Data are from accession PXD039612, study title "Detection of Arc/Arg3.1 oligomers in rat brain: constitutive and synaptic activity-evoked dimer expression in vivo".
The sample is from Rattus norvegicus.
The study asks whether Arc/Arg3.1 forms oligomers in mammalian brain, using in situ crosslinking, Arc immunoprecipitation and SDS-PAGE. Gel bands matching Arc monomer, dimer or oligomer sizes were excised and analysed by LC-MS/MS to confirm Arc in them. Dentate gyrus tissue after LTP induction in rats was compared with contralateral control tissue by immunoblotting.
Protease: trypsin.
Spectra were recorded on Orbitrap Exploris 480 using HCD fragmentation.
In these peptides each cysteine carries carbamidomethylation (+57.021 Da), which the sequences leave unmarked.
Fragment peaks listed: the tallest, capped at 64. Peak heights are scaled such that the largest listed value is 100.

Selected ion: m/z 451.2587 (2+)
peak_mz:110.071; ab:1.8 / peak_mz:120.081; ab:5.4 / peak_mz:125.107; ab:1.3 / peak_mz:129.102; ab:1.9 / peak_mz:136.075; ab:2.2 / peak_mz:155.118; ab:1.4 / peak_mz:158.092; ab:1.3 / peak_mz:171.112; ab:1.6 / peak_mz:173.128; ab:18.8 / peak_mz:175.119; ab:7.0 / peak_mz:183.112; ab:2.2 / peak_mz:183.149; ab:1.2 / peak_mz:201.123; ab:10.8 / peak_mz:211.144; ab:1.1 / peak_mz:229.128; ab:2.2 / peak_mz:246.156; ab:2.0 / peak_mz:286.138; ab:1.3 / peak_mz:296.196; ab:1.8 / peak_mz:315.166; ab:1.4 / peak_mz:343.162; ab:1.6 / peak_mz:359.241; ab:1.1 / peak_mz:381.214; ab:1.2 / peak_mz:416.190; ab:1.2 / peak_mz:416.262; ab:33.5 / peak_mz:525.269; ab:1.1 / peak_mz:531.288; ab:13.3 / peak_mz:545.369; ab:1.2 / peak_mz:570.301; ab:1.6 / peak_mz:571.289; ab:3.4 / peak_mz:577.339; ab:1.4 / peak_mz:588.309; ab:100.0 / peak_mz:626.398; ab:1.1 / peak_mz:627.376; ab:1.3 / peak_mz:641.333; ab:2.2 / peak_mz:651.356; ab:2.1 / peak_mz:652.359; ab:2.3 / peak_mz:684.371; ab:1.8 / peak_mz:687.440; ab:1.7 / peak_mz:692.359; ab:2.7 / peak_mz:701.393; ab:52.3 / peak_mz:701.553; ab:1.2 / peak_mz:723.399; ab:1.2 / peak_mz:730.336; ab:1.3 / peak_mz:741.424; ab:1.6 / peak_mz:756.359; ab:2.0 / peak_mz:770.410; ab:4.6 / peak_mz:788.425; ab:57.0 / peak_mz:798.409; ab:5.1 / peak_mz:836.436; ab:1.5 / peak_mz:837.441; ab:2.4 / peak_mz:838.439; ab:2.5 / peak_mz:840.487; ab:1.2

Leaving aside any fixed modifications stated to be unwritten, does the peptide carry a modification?
The answer is no.

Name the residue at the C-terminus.
Arginine, symbol R.

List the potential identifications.
LSIGDGIAR
Match probability: 99%

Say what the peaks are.
158.092 y1-NH3 | 171.112 int(IG) | 173.128 a2 | 175.119 y1 | 183.112 b2-H2O | 201.123 b2 | 229.128 y2-NH3 | 246.156 y2 | 286.138 int(IGD) | 296.196 b3-H2O | 343.162 int(IGDG) | 359.241 y3 | 416.262 y4 | 525.269 b6-H2O | 531.288 y5 | 570.301 y6-H2O | 571.289 y6-NH3 | 588.309 y6 | 684.371 y7-NH3 | 701.393 y7 | 770.410 y8-H2O | 788.425 y8

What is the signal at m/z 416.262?
The peak at m/z 416.262 is y4: the last 4 residues (GIAR), charge 1+.

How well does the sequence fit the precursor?
Expected m/z 451.2587; deviation 0.0 ppm.

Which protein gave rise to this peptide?
ATP synthase F(1) complex subunit alpha, mitochondrial (Atp5f1a, P15999), residues 75 to 83; it is shared, with other genes numbering 1.

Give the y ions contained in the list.
y1, y2, y3, y4, y5, y6, y7 and y8.